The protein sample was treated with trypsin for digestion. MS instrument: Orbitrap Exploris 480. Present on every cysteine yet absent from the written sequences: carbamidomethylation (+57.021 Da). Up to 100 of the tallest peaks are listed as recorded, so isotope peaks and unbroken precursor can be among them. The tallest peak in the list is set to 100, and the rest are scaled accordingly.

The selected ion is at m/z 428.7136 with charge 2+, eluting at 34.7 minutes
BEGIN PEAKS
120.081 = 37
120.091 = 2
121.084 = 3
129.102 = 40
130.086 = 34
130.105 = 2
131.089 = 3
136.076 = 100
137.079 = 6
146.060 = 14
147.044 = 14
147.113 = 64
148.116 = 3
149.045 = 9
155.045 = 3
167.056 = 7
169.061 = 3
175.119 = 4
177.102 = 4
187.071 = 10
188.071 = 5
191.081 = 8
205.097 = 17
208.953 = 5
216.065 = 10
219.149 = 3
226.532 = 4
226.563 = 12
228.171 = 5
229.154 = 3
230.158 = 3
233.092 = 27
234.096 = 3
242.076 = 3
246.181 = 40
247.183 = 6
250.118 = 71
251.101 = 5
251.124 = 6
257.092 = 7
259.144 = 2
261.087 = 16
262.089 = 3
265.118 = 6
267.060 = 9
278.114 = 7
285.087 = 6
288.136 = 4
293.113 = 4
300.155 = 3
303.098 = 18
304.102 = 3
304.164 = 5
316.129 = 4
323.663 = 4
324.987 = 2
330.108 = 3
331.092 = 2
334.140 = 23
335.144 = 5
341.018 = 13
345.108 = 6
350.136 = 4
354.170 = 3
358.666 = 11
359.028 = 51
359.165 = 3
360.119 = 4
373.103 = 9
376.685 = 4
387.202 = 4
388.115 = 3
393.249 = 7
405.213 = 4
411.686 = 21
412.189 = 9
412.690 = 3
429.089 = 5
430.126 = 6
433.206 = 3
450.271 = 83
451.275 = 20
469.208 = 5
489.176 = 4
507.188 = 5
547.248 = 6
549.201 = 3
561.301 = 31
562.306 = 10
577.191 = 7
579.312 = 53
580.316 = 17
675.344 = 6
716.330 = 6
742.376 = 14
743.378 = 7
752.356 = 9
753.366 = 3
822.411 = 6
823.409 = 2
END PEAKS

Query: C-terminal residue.
It is lysine (K).

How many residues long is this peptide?
Its length is 7 residues.

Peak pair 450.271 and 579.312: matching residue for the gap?
That is a gap of 129.041, so it matches glutamate (E) (residue mass 129.043).

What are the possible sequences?
NYEGFVK (confidence 99%)

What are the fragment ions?
m/z 147.11: y1
m/z 246.18: y2
m/z 393.25: y3
m/z 450.27: y4
m/z 579.31: y5
m/z 742.38: y6
m/z 278.11: b2
m/z 129.10: y1-H2O
m/z 130.09: y1-NH3
m/z 228.17: y2-H2O
m/z 229.15: y2-NH3
m/z 561.30: y5-H2O
m/z 261.09: b2-NH3
m/z 250.12: a2
m/z 169.06: internal-EG-H2O
m/z 177.10: internal-GF-CO
m/z 187.07: internal-EG
m/z 205.10: internal-GF
m/z 265.12: internal-YE-CO
m/z 293.11: internal-YE
m/z 304.16: internal-GFV
m/z 316.13: internal-EGF-H2O
m/z 334.14: internal-EGF
m/z 433.21: internal-EGFV
m/z 120.08: imm(F)
m/z 136.08: imm(Y)
m/z 121.08: imm(F) iso1
m/z 130.11: y1-H2O iso1
m/z 131.09: y1-NH3 iso1
m/z 137.08: imm(Y) iso1
m/z 148.12: y1 iso1
m/z 247.18: y2 iso1
m/z 251.12: a2 iso1
m/z 262.09: b2-NH3 iso1
m/z 335.14: internal-EGF iso1
m/z 451.28: y4 iso1
m/z 562.31: y5-H2O iso1
m/z 580.32: y5 iso1
m/z 743.38: y6 iso1
Apparently also in the isolation window: YGELFKENER (3+, m/z 428.88): y1 175.12, b3 350.14, y4 547.25, y5 675.34, y6 822.41